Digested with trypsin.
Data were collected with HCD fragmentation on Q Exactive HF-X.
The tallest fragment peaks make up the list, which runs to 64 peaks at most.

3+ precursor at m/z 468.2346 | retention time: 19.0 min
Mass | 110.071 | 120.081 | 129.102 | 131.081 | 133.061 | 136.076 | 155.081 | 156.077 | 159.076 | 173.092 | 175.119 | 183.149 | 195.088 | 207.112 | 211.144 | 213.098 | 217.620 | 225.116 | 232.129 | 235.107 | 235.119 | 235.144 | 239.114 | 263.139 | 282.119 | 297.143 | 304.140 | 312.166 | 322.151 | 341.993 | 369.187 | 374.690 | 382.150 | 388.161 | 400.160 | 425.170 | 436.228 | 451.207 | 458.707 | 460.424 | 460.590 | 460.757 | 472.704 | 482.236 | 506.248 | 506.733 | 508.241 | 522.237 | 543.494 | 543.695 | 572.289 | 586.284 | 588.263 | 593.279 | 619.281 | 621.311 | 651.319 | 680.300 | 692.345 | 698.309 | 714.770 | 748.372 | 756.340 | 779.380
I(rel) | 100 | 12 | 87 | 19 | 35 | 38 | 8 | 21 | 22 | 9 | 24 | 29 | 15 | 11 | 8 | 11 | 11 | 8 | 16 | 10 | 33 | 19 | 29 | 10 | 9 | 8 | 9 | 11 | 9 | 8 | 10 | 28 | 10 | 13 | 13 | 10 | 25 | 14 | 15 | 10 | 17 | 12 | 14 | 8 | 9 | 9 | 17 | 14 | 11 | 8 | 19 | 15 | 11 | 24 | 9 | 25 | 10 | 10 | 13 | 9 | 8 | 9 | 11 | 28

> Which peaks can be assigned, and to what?
* 133.061 = y1
* 232.129 = y2
* 369.187 = y3
* 619.281 = y5
* 756.340 = y6
* 506.733 = y9^2
* 588.263 = y10^2
* 436.228 = b8^2
* 586.284 = b10^2
* 211.144 = b2-NH3
* 388.161 = internal-HSY
* 110.071 = H immonium
* 136.076 = Y immonium

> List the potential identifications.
{"KVYANAHSYHVN": "99%"}